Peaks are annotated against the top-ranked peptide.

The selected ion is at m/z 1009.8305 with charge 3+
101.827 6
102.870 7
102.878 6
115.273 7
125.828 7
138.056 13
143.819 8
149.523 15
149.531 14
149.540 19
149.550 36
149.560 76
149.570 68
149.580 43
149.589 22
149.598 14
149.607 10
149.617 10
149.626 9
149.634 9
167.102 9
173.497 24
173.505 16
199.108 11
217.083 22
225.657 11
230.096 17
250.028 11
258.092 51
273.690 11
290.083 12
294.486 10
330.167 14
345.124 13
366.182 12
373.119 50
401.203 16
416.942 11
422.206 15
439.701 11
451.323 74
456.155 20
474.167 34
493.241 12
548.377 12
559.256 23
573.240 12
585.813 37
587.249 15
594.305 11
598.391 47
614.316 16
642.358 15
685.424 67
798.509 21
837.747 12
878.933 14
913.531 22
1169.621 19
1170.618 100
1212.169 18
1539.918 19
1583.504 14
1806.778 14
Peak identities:
ion	m/z
y1 +K[+304.2071]	451.323
y2 +F	598.391
y3 +S	685.424
y4 +L	798.509
y5 +D	913.531
y7 +PC[+57.0215]	1170.618
y7^2	585.813
y8^2 +L	642.358
y12^2	878.933
b2 +SE	217.083
b3 +I	330.167
b4 +A	401.203
b6 +NV	614.316
PC[+57.0215]S internal	345.124
PC[+57.0215]D internal	373.119
PC[+57.0215]SE internal	474.167
PC[+57.0215]SEL internal	587.249
Suggested sequence: SEIANVQSGANSLPC[+57.0215]SELPC[+57.0215]DLSFK[+304.2071]
Reliability: 99%
Mods: carbamidomethylation on C15, carbamidomethylation on C20 and a TMTpro tag on K25
Elemental formula: C122[13C]7H208N32[15N]2O45S2
Intensity explained: 41%
From protein: Reticulon-4 (Rtn4, Q99P72)
Position in protein: 870-894
Measured neutral mass: 3026.470 Da
Order not fixed by the main ion series: S1-E2, N5-V6, Q7-L13, P14-E17, P19-C20

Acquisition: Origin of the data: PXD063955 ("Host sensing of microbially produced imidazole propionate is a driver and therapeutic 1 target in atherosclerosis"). The sample was obtained from Mus musculus. The enzyme used for digestion was trypsin. Data were collected with HCD fragmentation on Orbitrap Fusion.